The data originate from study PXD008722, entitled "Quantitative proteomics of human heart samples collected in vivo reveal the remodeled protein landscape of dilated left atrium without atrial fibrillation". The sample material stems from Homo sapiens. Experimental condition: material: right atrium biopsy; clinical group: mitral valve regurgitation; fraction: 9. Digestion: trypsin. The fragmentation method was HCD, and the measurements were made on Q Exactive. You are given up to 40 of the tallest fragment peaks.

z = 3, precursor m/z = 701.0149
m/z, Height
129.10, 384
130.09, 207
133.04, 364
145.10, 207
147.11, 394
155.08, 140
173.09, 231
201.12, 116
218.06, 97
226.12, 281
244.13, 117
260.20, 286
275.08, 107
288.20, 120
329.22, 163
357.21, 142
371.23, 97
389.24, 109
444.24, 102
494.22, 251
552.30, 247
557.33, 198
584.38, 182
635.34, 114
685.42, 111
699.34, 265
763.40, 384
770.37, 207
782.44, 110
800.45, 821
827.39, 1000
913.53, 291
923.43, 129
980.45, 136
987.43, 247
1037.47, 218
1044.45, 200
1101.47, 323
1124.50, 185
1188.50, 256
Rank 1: ATAIKVTDISGGC[+57.0215]GAM[+15.9949]YEIK
ID confidence: 0.99
PTMs: carbamidomethylation on C13 and oxidation on M16
Molecular formula: C89H149N23O31S2
Mass error: -0.1 ppm
Share of listed intensity explained: 97%
Cleavages seen: 17 of 19
Organism: Homo sapiens
Order not shown by the fragments: A1-T2, K5-V6
Assignments:
y1-H2O	129.10
y1-NH3	130.09
imm(C(cam))	133.04
a2	145.10
y1	147.11
b2-H2O	155.08
b2	173.09
int(VT)	201.12
int(GC[+57.0215])	218.06
b3-H2O	226.12
b3	244.13
y2	260.20
int(GGC[+57.0215])	275.08
a4	329.22
b4	357.21
y3-H2O	371.23
y3	389.24
int(KVTD)	444.24
y8²⁺	494.22
y4	552.30
b6	584.38
y5-CH4SO	635.34
b7	685.42
y5	699.34
y7-CH4SO	763.40
y6	770.37
b8-H2O	782.44
b8	800.45
y7	827.39
b9	913.53
y8-CH4SO	923.43
y9-CH4SO	980.45
y8	987.43
y10-CH4SO	1037.47
y9	1044.45
y10	1101.47
y11-CH4SO	1124.50
y11	1188.50